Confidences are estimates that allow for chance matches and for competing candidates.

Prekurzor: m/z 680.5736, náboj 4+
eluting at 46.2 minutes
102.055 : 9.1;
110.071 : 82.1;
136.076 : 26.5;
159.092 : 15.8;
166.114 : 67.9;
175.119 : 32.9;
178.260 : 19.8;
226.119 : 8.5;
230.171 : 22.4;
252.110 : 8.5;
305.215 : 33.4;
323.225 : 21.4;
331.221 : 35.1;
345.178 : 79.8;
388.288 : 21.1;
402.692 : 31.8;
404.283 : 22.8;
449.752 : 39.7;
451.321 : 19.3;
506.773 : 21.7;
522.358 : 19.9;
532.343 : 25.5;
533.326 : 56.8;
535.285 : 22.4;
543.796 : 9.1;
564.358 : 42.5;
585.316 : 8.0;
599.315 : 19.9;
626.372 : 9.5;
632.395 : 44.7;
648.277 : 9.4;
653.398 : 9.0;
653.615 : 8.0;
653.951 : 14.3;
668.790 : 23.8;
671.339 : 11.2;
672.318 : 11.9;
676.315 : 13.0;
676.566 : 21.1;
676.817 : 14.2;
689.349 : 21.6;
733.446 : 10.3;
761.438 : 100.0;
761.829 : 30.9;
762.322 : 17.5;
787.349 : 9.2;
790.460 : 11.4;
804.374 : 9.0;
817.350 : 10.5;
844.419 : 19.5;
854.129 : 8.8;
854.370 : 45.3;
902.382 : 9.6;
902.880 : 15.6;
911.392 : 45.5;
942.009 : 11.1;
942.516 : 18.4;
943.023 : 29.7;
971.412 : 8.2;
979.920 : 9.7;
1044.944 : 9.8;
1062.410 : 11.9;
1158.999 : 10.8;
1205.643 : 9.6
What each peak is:
* 175.119 = y_1
* 331.221 = y_2
* 166.114 = y_2²⁺
* 689.349 = y_5
* 345.178 = y_5²⁺
* 804.374 = y_6
* 402.692 = y_6²⁺
* 668.790 = y_11²⁺
* 761.829 = y_12²⁺
* 854.370 = y_14²⁺
* 911.392 = y_15²⁺
* 979.920 = y_16²⁺
* 653.615 = y_16³⁺
* 404.283 = b_1
* 533.326 = b_2
* 632.395 = b_3
* 761.438 = b_4
* 449.752 = b_5²⁺
* 506.773 = b_6²⁺
* 535.285 = b_7²⁺
* 599.315 = b_8²⁺
* 671.339 = y_5-H2O
* 672.318 = y_5-NH3
* 787.349 = y_6-NH3
* 902.382 = y_7-NH3
* 1062.410 = y_8-NH3
* 817.350 = y_13-NH3²⁺
* 902.880 = y_15-NH3²⁺
* 971.412 = y_16-NH3²⁺
* 733.446 = a_4
* 676.315 = parent-NH3⁴⁺
* 252.110 = int HN
* 102.055 = imm(E)
* 110.071 = imm(H)
* 159.092 = imm(W)
* 305.215 = intact tag
* 653.951 = y_16³⁺ isotope
* 676.566 = parent-NH3⁴⁺ isotope
* 676.817 = parent-NH3⁴⁺ 2nd isotope
Interpretation: (tmtpro)-VEVEHNGQWGTVC(cam)DDGWDRR 0.99
Chemical formula: C109[13C]7H172N34[15N]2O38S
Theoretical neutral mass: 2718.2530 Da
Cleavages seen: 13 of 19
Observed mass: 2718.265 Da

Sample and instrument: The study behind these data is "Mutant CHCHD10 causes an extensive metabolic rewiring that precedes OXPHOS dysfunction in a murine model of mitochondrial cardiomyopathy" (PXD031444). In terms of species, the sample is from Mus musculus. Sample details: material: heart. Digestion enzyme: trypsin. Note that the data were acquired on Orbitrap Fusion Lumos with HCD fragmentation.